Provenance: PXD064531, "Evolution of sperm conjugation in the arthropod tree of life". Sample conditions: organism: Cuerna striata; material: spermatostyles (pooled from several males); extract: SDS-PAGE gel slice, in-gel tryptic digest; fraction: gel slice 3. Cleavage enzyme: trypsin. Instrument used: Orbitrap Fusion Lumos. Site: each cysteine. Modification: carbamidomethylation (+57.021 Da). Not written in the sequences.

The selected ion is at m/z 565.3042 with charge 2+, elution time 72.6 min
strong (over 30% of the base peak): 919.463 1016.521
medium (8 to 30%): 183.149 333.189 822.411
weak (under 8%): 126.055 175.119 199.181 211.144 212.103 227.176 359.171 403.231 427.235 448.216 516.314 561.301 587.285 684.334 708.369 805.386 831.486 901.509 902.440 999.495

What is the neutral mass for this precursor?
Computed: 1128.594 Da. Method: (m/z − 1.00728) × 2.

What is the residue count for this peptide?
Number of residues: 10.

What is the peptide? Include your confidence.
LPPNFLDASR
Estimated probability: 99%

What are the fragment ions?
  175.119 y1+
  183.149 a2+
  211.144 b2+
  212.103 int PN
  333.189 y3+
  359.171 int PNF
  448.216 y4+
  561.301 y5+
  587.285 int PNFLD
  684.334 int PPNFLD
  708.369 y6+
  805.386 y7-NH3+
  822.411 y7+
  902.440 y8-NH3+
  919.463 y8+
  999.495 y9-NH3+
  1016.521 y9+

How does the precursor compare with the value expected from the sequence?
The theoretical m/z is 565.3037, which gives an error of +1.0 ppm.

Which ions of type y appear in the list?
y1, y3, y4, y5, y6, y7, y8 and y9.

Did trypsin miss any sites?
None present.

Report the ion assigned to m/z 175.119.
Peak m/z 175.119 -> y1+: the last residue (R), charge 1+.